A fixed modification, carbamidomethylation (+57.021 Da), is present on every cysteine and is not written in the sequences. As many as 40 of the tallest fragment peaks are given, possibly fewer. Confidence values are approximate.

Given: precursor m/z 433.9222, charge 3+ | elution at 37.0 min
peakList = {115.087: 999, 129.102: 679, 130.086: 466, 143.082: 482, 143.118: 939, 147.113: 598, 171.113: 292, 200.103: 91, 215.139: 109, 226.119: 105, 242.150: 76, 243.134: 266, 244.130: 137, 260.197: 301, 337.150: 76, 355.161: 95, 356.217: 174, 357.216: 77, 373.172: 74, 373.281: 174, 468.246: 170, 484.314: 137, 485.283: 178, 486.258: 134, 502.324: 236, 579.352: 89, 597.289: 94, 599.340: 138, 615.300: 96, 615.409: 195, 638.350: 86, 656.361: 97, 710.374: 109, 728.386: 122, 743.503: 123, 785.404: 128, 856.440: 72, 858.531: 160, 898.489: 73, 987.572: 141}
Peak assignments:
147.113,y1 +K
260.197,y2 +L
373.281,y3 +L
502.324,y4 +E
615.409,y5 +I
743.503,y6 +K
858.531,y7 +D
987.572,y8 +E
143.082,b2 +AA
200.103,b3 +G
129.102,y1-H2O
130.086,y1-NH3
484.314,y4-H2O
485.283,y8-H2O++
115.087,a2
143.118,int. GL-CO
171.113,int. GL
215.139,int. LE-CO
242.150,int. AGL
243.134,int. LE
244.130,int. DK
355.161,int. EDK-H2O
356.217,int. IEL
357.216,int. DKI
373.172,int. EDK
486.258,int. LEDK
ID: AAGLEDKIELLK
Confidence: 0.99
Lower-ranked matches: none
Molecular formula: C58H102N14O19 | Theoretical neutral mass: 1298.7446 Da | Precursor mass error: +0.2 ppm | Intensity explained: 83% | Bond coverage: 10 of 11 | Measured neutral mass: 1298.745 Da | Stretches of unproven order: none

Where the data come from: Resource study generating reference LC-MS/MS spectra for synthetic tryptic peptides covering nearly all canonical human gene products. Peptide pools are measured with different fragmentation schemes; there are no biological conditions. Method used for fragmentation: HCD. These are synthetic peptides, not a digest.